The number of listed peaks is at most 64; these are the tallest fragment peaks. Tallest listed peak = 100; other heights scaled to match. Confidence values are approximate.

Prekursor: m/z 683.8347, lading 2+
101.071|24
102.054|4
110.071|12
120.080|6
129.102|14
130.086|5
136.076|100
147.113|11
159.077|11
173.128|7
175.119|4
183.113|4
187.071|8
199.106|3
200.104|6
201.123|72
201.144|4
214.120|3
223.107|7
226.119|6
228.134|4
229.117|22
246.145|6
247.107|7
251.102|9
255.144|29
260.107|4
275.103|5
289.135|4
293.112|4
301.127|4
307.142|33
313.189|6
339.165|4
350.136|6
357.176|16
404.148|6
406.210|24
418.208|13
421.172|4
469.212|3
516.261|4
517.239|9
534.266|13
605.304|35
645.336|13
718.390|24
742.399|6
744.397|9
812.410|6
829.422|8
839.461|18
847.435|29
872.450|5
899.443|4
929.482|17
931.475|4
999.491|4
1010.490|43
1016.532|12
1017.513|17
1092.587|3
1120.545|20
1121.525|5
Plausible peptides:
- DLQYELAQVC[Carbamidomethyl]K (0.99)
Mods: carbamidomethylation on C10
Formula: C59H95N15O20S
Monoisotopic mass: 1365.6599 Da
Share of listed intensity explained: 65%
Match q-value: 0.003
Measured neutral mass: 1365.655 Da
Order not fixed by the main ion series: D1-L2
Matched peaks: 147.113 [y1]; 307.142 [y2]; 406.210 [y3]; 534.266 [y4]; 605.304 [y5]; 718.390 [y6]; 847.435 [y7]; 1010.490 [y8]; 229.117 [b2]; 357.176 [b3]; 129.102 [y1-H2O]; 130.086 [y1-NH3]; 516.261 [y4-H2O]; 517.239 [y4-NH3]; 829.422 [y7-H2O]; 1120.545 [y9-H2O]; 1121.525 [y9-NH3]; 339.165 [b3-H2O]; 201.123 [a2]; 200.104 [internal AQ]; 228.134 [internal QV]; 260.107 [internal VC[Carbamidomethyl]]; 275.103 [internal YE-H2O]; 293.112 [internal YE]; 421.172 [internal QYE]; 101.071 [imm. Q]; 102.054 [imm. E]; 136.076 [imm. Y]

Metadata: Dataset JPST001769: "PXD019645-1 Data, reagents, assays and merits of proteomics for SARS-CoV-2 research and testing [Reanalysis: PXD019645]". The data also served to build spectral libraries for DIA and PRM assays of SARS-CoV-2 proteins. Protease used: trypsin. The spectra were recorded on Orbitrap Fusion Lumos.